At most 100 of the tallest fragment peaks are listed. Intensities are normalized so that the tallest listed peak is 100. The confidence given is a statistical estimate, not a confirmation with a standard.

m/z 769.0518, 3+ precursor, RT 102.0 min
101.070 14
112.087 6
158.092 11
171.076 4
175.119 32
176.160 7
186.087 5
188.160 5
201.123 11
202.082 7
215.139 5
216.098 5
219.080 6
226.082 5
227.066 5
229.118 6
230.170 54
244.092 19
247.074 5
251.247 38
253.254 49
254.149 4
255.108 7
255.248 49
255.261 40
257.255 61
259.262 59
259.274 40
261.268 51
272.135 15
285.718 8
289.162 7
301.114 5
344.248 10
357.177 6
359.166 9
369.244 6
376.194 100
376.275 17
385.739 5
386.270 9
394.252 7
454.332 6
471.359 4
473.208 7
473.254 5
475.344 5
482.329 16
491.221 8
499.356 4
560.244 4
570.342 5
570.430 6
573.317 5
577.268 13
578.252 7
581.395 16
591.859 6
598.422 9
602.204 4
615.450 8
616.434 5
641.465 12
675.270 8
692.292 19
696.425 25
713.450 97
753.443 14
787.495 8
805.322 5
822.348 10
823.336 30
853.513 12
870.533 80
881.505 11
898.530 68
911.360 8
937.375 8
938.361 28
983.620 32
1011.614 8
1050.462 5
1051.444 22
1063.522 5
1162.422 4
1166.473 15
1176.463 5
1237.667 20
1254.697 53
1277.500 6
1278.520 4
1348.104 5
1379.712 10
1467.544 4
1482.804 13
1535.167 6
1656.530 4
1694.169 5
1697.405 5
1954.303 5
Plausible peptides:
1. (tmt)-RIVN(deam)GQLQDIDMNSN(deam)SNR: likely
2. (tmt)-RIVN(deam)GQLQDIDMN(deam)SNSNR: unlikely
The peaks do not settle the modification site.
What each peak is, taking the likeliest candidate: 101.070 (Imm-Q); 112.087 (Imm-R-17); 158.092 (y1-17); 175.119 (y1); 186.087 (GQ internal); 201.123 (DI-28 internal); 202.082 (NS internal); 216.098 (QD-28 internal); 219.080 (DM-28 internal); 229.118 (DI internal); 230.170 (intact tag); 244.092 (QD internal); 247.074 (DM internal); 272.135 (y2-17); 289.162 (y2); 301.114 (N(deam)GQ internal); 357.177 (LQD internal); 359.166 (y3-17); 376.194 (y3); 385.739 (b5^2); 386.270 (b1); 471.359 (a2); 473.208 (y4-18); 482.329 (b2-17); 491.221 (y4); 499.356 (b2); 560.244 (y5-18); 570.342 (b8^2); 570.430 (a3); 578.252 (y5); 581.395 (b3-17); 598.422 (b3); 675.270 (y6-17); 692.292 (y6); 696.425 (b4-17); 713.450 (b4); 753.443 (b5-17); 805.322 (y7-18); 823.336 (y7); 870.533 (a6); 881.505 (b6-17); 898.530 (b6); 938.361 (y8); 983.620 (a7); 1011.614 (b7); 1051.444 (y9); 1166.473 (y10); 1237.667 (b9-17); 1254.697 (b9); 1277.500 (y11-17); 1482.804 (b11)

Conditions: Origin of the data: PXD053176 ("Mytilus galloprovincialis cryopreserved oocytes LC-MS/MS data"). Sample origin: Mytilus galloprovincialis. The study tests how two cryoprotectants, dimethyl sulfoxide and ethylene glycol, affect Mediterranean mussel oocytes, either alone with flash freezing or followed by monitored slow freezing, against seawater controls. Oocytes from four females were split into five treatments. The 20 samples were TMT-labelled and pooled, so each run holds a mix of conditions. Recorded for this sample: material: oocytes; multiplexed conditions: seawater control, DMSO 1.5 M, ethylene glycol 1.5 M, each cryoprotectant with flash freezing or monitored slow freezing; fraction: 3. The enzyme used for digestion was trypsin. Instrument = LTQ Orbitrap Elite.